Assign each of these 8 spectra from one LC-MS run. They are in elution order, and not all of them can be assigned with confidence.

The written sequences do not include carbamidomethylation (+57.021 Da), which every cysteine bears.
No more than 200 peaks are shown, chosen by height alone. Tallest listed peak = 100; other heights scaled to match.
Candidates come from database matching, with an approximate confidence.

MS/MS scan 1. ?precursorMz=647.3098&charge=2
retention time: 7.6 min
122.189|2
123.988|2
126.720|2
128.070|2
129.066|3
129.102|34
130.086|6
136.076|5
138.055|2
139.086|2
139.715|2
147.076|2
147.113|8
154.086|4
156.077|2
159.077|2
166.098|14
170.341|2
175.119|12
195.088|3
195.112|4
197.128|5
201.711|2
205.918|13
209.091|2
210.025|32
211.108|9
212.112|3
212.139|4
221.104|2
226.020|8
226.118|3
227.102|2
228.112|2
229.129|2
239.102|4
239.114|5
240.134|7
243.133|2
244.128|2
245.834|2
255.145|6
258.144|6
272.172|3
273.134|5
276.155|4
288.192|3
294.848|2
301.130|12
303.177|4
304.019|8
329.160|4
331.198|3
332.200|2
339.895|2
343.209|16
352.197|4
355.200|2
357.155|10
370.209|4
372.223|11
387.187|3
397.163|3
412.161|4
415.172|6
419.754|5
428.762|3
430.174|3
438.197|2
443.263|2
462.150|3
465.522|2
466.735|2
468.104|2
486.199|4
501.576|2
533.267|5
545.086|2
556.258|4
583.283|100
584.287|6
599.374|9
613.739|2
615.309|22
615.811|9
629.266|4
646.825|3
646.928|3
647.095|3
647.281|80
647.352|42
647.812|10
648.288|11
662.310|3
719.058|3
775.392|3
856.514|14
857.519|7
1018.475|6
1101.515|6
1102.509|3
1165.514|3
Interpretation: KM(ox)NELETEQR (90%)
Calculated mass: 1292.6031 Da; Mass error: +1.5 ppm; Cleavages seen: 7 of 9
Fragment ions:
615.309  prec-CH4SO(2+)
175.119  y1
615.811  prec-CH4SO(2+) isotope
1101.515  y9-CH4SO
1018.475  y8
533.267  y4
303.177  y2
212.139  b2-CH4SO
775.392  y6
662.310  y5
1165.514  y9

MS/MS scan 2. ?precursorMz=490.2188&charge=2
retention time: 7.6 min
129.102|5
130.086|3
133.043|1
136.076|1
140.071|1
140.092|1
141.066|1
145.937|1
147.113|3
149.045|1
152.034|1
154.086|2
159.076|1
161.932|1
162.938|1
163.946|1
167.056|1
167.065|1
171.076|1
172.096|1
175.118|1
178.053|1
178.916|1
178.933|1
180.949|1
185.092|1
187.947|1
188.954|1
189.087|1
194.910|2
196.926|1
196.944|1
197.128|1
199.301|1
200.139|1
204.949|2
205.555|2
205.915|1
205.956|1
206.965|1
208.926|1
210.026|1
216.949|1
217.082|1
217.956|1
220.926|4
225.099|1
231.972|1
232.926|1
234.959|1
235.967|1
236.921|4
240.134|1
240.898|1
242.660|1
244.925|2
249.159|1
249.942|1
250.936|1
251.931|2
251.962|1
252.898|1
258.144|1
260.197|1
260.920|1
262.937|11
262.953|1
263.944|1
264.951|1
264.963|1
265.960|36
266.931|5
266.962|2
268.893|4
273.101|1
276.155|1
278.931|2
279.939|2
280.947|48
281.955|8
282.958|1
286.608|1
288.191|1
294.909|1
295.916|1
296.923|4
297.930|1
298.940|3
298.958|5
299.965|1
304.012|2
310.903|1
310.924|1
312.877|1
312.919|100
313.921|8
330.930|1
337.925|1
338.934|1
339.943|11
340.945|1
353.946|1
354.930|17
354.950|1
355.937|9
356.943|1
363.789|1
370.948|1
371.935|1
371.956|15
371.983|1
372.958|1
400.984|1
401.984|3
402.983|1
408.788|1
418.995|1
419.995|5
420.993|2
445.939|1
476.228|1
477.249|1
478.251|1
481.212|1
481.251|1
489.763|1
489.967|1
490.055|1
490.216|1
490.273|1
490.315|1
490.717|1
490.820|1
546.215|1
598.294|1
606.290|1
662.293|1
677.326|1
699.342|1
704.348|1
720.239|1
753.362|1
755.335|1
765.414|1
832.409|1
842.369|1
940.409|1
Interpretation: HSYDCGIK (90%)
Calculated mass: 978.4229 Da; Mass error: +0.1 ppm; Cleavages seen: 5 of 7
Fragment ions:
129.102  y1-H2O
147.113  y1
130.086  y1-NH3
842.369  y7
136.076  immonium Y
720.239  b6
477.249  y4
481.212  prec-H2O(2+)
490.216  prec(2+)
225.099  b2
490.717  prec(2+) isotope
755.335  y6
260.197  y2
133.043  immonium C(cam)
478.251  y4 isotope

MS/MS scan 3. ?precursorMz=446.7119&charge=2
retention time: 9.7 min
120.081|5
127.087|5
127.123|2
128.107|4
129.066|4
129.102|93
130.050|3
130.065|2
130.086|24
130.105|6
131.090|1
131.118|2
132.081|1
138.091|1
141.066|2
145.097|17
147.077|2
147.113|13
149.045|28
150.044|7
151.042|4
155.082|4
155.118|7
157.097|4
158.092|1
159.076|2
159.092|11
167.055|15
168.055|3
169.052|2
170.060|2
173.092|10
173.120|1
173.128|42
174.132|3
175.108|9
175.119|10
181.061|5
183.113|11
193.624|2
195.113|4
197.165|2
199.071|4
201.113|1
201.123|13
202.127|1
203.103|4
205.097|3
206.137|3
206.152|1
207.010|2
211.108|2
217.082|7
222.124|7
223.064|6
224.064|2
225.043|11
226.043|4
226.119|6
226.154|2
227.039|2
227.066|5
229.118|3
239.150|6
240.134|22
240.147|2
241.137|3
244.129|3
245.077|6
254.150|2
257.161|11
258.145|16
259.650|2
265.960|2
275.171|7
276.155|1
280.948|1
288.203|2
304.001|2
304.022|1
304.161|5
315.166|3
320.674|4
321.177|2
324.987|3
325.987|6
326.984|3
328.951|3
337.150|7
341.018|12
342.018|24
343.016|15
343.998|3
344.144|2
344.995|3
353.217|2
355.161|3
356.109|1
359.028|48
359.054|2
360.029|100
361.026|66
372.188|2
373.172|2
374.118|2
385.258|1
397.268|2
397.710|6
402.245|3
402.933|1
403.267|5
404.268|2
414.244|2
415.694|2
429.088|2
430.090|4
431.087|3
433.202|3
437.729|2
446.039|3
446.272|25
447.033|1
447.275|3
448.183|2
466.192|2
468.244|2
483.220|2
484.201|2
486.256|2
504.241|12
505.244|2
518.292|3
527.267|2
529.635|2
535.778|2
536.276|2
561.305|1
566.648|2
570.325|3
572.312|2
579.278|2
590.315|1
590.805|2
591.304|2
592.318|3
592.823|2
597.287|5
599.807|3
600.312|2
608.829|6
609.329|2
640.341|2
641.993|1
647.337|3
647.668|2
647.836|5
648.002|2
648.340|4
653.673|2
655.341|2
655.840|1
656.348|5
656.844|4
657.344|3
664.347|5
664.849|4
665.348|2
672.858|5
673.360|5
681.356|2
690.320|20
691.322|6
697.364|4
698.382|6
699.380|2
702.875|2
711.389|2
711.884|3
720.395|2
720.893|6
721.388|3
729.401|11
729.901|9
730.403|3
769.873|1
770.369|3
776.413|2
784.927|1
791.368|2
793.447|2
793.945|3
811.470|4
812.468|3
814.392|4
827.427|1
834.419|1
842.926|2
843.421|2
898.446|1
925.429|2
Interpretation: TTWAEER (90%)
Calculated mass: 891.4086 Da; Mass error: +0.7 ppm; Cleavages seen: 6 of 6
Fragment ions:
690.320  y5
504.241  y4
159.092  immonium W
175.119  y1
175.108  a2
337.150  y5-NH3(2+)
691.322  y5 isotope
304.161  y2
203.103  b2
433.202  y3
505.244  y4 isotope
791.368  y6
158.092  y1-NH3

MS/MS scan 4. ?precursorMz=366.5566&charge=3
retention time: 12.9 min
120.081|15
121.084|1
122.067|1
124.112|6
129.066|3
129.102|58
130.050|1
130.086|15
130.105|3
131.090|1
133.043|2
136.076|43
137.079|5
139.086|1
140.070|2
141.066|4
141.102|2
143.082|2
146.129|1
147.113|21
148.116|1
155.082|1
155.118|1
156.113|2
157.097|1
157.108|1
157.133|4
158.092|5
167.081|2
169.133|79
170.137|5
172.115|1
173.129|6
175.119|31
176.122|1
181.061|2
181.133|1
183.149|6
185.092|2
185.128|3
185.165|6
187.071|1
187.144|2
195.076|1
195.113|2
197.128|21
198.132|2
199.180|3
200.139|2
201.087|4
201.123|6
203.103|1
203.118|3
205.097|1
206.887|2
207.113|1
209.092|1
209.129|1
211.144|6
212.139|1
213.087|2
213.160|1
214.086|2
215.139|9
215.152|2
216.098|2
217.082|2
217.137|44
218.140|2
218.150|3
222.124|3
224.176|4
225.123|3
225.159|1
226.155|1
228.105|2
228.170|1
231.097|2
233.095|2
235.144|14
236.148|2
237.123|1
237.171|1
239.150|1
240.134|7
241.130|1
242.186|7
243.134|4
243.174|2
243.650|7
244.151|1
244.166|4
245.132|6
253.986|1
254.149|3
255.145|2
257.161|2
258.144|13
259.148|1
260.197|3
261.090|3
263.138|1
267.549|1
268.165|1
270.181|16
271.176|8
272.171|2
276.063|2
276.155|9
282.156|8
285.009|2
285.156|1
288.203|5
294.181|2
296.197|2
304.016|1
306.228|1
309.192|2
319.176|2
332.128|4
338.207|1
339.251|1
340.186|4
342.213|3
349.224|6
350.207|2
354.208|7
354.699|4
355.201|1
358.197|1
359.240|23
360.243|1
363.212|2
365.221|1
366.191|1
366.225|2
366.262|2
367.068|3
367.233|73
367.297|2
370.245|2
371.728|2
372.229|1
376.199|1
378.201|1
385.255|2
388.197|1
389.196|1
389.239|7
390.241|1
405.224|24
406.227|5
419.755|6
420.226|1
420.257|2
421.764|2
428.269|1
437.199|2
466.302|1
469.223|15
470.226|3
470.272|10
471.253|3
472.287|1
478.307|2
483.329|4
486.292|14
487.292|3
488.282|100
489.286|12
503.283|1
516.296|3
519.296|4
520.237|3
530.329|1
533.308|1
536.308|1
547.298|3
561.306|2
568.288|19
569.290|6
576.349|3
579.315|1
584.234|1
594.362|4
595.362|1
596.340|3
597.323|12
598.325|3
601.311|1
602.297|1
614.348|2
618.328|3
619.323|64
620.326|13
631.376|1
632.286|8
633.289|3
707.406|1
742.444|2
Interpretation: ELLKQPLEK (90%)
Calculated mass: 1096.6492 Da; Mass error: -1.1 ppm; Cleavages seen: 7 of 8
Fragment ions:
129.102  y1-H2O
147.113  y1
130.086  y1-NH3
486.292  y4
258.144  y2-H2O
597.323  y5-NH3
276.155  y2
215.139  a2
389.239  y3
243.650  y4(2+)
419.755  y7-NH3(2+)
594.362  b5-H2O
243.134  b2
598.325  y5-NH3 isotope
596.340  y5-H2O
487.292  y4 isotope
130.105  y1-H2O isotope
225.123  b2-H2O
371.728  y6(2+)
420.257  y7-NH3(2+) isotope
363.212  y6-NH3(2+)
614.348  y5
742.444  y6
428.269  y7(2+)
595.362  b5-H2O isotope
244.151  y4(2+) isotope
466.302  b4-H2O
148.116  y1 isotope
131.090  y1-NH3 isotope
338.207  b3-H2O
390.241  y3 isotope
259.148  y2-H2O isotope
372.229  y6(2+) isotope

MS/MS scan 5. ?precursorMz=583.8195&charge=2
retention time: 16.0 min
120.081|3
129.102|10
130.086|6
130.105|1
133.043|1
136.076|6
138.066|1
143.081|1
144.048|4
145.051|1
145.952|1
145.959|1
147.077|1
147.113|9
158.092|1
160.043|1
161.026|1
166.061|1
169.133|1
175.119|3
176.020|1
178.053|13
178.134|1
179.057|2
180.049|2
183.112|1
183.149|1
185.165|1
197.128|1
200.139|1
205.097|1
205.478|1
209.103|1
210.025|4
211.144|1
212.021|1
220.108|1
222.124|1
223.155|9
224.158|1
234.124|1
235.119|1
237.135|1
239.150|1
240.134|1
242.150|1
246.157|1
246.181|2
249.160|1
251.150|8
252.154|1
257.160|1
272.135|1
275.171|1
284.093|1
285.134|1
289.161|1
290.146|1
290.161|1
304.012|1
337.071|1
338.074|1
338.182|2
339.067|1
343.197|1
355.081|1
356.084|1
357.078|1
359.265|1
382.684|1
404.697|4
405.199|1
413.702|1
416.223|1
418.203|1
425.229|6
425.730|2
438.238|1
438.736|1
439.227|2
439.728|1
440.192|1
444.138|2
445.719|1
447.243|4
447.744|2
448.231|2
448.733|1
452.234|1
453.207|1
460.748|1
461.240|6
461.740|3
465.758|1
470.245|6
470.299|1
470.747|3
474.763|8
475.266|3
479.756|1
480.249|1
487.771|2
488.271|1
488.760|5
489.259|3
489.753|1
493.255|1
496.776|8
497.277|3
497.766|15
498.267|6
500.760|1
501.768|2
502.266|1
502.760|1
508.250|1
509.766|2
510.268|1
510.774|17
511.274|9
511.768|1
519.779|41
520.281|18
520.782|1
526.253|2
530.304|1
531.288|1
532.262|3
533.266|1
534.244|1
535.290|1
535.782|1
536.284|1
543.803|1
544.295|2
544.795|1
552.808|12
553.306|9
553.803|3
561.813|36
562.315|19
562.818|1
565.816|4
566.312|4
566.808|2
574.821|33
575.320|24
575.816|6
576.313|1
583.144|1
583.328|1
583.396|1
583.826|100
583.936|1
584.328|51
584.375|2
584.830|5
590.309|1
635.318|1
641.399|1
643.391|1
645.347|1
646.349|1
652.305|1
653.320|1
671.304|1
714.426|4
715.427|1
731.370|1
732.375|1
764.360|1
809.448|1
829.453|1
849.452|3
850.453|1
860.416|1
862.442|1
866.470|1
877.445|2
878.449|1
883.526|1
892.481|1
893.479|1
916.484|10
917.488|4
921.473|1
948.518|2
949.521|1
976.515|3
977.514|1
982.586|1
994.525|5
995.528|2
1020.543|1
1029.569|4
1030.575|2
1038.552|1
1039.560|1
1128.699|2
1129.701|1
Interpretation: HLSDALLQNR (99%)
Calculated mass: 1165.6204 Da; Mass error: +3.5 ppm; Cleavages seen: 8 of 9
Fragment ions:
916.484  y8
223.155  a2
251.150  b2
1029.569  y9
917.488  y8 isotope
714.426  y6
175.119  y1
338.182  b3
1030.575  y9 isotope
829.453  y7
530.304  y4
272.135  y2-NH3
453.207  b4
252.154  b2 isotope
715.427  y6 isotope
643.391  y5
158.092  y1-NH3
224.158  a2 isotope
289.161  y2

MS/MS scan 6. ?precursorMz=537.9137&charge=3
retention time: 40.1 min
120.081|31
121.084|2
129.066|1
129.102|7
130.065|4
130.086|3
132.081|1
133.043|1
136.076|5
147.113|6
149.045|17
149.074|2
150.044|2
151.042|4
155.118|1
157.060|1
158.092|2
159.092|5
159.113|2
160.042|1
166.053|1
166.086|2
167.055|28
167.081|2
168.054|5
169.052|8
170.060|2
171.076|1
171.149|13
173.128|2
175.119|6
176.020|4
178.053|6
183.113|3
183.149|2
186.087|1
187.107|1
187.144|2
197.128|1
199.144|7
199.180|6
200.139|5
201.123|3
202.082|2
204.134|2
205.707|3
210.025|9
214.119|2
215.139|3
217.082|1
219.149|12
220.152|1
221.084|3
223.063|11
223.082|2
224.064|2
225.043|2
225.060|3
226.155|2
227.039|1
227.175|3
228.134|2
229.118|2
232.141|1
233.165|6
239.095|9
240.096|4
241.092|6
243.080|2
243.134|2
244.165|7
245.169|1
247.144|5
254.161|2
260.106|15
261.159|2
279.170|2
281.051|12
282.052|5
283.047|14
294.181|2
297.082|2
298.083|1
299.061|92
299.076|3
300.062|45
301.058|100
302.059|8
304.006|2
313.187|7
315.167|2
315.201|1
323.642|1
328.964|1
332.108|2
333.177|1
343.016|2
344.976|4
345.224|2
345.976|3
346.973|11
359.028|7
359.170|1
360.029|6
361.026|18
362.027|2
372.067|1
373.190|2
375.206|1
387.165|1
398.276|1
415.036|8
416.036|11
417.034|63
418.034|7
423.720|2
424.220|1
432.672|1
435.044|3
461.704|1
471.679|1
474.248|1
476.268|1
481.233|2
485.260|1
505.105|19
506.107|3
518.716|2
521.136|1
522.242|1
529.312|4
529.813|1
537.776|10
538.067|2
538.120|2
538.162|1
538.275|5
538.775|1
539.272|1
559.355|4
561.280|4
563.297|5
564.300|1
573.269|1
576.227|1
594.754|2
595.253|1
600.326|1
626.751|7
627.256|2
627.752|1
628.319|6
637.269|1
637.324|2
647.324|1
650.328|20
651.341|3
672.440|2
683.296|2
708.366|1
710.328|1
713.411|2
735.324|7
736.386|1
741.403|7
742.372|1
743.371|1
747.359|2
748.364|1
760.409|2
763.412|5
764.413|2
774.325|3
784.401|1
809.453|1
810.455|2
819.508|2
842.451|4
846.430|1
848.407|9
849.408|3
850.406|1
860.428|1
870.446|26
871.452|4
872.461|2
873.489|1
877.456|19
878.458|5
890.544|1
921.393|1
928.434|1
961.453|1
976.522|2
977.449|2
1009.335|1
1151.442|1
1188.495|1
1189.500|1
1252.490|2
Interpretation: VFITDDFHDMM(ox)PK (65%); VFITDDFHDM(ox)MPK (25%)
Fragment ions (top candidate):
120.081  immonium F
219.149  a2
129.102  y1-H2O
244.165  y2
626.751  y10(2+)
147.113  y1
247.144  b2
130.086  y1-NH3
774.325  y6
627.256  y10(2+) isotope
373.190  y3-H2O
683.296  y11(2+)
121.084  immonium F isotope
226.155  y2-H2O
594.754  y10-CH4SO(2+)
1252.490  y10
518.716  y8(2+)
522.242  y4
637.269  y5
576.227  y9(2+)
220.152  a2 isotope
627.752  y10(2+) 2nd isotope
710.328  y6-CH4SO
595.253  y10-CH4SO(2+) isotope
921.393  y7
573.269  y5-CH4SO
1188.495  y10-CH4SO
1151.442  y9
245.169  y2 isotope
1189.500  y10-CH4SO isotope
Probable second peptide in the scan: VVNISSMLGR/2 at m/z 538.30, with y1 175.119, b2 199.144, y2 232.141, b3 313.187, y3 345.224, y4 476.268, y5 563.297, y6 650.328, y7 763.412, y8 877.456, y9 976.522

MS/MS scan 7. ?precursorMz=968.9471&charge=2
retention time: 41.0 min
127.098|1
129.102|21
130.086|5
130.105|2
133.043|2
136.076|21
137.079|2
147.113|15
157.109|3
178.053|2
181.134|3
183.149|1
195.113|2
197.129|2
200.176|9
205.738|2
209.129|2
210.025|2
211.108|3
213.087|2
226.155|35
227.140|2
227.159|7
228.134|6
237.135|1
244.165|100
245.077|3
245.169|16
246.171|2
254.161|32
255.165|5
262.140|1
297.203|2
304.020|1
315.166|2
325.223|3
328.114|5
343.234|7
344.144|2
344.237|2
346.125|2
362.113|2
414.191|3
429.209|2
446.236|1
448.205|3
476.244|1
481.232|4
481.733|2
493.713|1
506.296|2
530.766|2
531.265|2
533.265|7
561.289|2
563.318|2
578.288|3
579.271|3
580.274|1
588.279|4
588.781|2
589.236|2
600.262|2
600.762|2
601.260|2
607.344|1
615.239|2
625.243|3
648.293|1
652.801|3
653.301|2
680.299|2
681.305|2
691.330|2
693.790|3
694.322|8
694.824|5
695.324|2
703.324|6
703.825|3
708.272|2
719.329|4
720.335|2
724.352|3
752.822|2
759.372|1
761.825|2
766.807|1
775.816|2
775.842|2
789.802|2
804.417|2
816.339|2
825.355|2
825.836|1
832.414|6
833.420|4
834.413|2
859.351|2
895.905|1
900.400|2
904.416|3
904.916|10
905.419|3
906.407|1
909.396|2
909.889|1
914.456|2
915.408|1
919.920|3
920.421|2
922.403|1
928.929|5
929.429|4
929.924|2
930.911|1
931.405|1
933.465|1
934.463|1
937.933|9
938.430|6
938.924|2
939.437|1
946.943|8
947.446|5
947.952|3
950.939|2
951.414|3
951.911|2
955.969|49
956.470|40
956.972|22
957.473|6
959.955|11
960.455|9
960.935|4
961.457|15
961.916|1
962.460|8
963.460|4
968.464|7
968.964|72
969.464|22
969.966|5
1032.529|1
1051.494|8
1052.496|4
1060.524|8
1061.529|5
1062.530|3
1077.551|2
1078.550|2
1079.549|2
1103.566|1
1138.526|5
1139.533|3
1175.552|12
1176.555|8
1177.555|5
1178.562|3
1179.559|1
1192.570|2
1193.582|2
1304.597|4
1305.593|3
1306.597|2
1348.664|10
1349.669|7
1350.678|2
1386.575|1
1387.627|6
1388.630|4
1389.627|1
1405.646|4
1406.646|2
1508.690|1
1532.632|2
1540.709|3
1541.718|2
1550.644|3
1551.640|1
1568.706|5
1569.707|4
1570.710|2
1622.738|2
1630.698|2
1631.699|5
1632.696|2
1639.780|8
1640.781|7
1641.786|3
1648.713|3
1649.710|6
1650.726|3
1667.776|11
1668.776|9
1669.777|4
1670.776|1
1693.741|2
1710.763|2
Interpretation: VQSNCPLSPTEYLGEDK (90%)
Calculated mass: 1935.8884 Da; Mass error: -4.5 ppm; Cleavages seen: 11 of 16
Fragment ions:
129.102  y1-H2O
136.076  immonium Y
147.113  y1
959.955  prec-H2O(2+)
1348.664  y12
960.455  prec-H2O(2+) isotope
1051.494  y9
1349.669  y12 isotope
228.134  b2
130.086  y1-NH3
1138.526  y10
1052.496  y9 isotope
1139.533  y10 isotope
448.205  y4
724.352  y6
211.108  b2-NH3
137.079  immonium Y isotope
130.105  y1-H2O isotope
589.236  b5
429.209  b4
561.289  y5
1350.678  y12 2nd isotope
315.166  b3
1622.738  y14
133.043  immonium C(cam)
1508.690  y13
262.140  y2

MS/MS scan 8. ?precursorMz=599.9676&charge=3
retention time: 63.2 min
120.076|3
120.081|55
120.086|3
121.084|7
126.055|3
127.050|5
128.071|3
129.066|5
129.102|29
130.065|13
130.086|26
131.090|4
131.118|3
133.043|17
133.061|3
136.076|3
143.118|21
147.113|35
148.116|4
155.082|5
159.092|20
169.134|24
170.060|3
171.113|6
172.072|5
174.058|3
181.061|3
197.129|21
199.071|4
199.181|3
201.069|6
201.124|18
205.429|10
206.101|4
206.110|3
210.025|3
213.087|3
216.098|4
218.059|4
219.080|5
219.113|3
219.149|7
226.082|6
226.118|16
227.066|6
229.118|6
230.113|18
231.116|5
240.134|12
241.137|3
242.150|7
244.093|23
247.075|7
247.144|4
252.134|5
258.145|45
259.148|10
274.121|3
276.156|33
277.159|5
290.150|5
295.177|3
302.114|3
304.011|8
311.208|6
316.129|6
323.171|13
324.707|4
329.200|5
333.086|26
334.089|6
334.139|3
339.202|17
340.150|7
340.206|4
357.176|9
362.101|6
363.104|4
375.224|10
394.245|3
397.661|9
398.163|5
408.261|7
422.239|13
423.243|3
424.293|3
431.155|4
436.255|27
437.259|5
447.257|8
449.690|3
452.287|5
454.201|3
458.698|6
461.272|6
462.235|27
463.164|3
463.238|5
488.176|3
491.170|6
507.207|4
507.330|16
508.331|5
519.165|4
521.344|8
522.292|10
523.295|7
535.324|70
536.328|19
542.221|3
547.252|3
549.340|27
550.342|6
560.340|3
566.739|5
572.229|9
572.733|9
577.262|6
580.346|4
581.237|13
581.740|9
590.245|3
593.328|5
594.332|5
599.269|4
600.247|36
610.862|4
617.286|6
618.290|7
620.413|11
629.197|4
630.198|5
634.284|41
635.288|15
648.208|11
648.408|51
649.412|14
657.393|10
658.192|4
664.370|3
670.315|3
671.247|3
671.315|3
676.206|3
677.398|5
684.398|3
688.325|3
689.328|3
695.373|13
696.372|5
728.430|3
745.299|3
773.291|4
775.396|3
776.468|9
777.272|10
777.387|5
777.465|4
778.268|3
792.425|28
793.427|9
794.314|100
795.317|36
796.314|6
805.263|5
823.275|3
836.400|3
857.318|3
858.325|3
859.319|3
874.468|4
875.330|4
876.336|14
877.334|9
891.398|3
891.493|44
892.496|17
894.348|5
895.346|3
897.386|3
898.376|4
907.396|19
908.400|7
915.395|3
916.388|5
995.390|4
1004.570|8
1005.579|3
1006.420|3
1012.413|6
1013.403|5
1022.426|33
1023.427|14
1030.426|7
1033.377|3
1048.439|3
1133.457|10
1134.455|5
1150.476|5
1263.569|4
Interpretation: VPPGALIQDICGDWEK (98%)
Calculated mass: 1796.8767 Da; Mass error: +2.4 ppm; Cleavages seen: 12 of 15
Fragment ions:
794.314  y6
535.324  b6
648.408  b7
258.145  y2-H2O
891.493  b9
634.284  y5
795.317  y6 isotope
147.113  y1
1022.426  y8
276.156  y2
129.102  y1-H2O
549.340  internal-PPGALI
436.255  internal-PPGAL
462.235  y3
130.086  y1-NH3
333.086  internal-CGD
169.134  a2
244.093  internal-QD
197.129  b2
159.092  immonium W
907.396  y7
536.328  b6 isotope
201.124  internal-DI-CO
339.202  internal-PGAL
133.043  immonium C(cam)
892.496  b9 isotope
226.118  internal-PGA
507.330  a6
635.288  y5 isotope
649.412  b7 isotope
1023.427  y8 isotope
422.239  b5
323.171  internal-PPGA
620.413  a7
259.148  y2-H2O isotope
1133.457  y9-NH3
357.176  internal-IQD
397.661  y6(2+)
776.468  b8
1004.570  b10
908.400  y7 isotope
242.150  internal-IQ
229.118  internal-DI
550.342  internal-PPGALI isotope
316.129  internal-WE
796.314  y6 2nd isotope
577.262  y4
334.089  internal-CGD isotope
129.066  internal-GA
452.287  internal-PGALI
463.238  y3 isotope
277.159  y2 isotope
1134.455  y9-NH3 isotope
155.082  internal-PG
566.739  y9-H2O(2+)
252.134  internal-PPG
1150.476  y9
437.259  internal-PPGAL isotope
398.163  y6(2+) isotope
508.331  a6 isotope
218.059  internal-CG
431.155  internal-DWE
340.206  internal-PGAL isotope
519.165  internal-CGDW
874.468  b9-NH3
216.098  internal-QD-CO
148.116  y1 isotope
131.090  y1-NH3 isotope
580.346  internal-PGALIQ
1263.569  y10
777.465  b8 isotope
488.176  internal-GDWE
423.243  b5 isotope
1005.579  b10 isotope
454.201  y7(2+)
302.114  internal-DW
274.121  internal-IC
394.245  a5

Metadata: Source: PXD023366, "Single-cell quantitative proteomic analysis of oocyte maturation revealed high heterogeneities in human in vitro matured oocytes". Species sampled: Homo sapiens. Single oocytes lysed in RapiGest, reduced with DTT, alkylated with iodoacetamide, digested with trypsin, desalted on StageTips; label-free LC-MS/MS on a Q Exactive HF. The sample: material: oocyte (single cell); time: germinal vesicle stage; treatment: none (immature). The digesting enzyme was trypsin. Spectra were acquired by HCD fragmentation; the instrument was Q Exactive HF.